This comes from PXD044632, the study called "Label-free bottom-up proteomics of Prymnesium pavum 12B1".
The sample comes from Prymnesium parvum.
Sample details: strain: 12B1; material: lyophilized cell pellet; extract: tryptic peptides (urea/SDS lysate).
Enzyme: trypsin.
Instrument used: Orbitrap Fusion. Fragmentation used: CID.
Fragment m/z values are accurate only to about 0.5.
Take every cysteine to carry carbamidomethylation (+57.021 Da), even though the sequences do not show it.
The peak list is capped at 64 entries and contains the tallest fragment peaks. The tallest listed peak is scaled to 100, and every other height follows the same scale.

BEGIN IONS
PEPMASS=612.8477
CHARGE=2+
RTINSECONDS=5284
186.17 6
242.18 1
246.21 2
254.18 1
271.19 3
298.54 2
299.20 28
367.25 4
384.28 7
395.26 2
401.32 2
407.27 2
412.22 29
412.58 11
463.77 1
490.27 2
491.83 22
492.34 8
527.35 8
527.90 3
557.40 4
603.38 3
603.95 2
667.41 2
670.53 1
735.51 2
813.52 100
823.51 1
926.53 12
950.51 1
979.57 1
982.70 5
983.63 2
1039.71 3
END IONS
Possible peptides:
#1 ANIIPIIEDAR: confident
Mass error: -5.3 ppm | Share of listed intensity explained: 74% | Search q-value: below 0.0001 | Source protein: rRNA 2'-O-methyltransferase fibrillarin (AB1Y20_006430, A0AB34J2Q3) | Protein positions: 259-269 | Protein's organism: Prymnesium parvum | Order taken from the database: A1-N2, P5-I6, E8-D9, A10-R11
Labelled peaks:
813.52  y7
412.22  b4
299.20  b3
926.53  y8
492.34  b5-NH3
384.28  a4
186.17  b2
603.38  y5
1039.71  y9
271.19  a3
603.95  parent-H2O(2+)
490.27  y4
395.26  b4-NH3
735.51  b7
246.21  y2
979.57  b9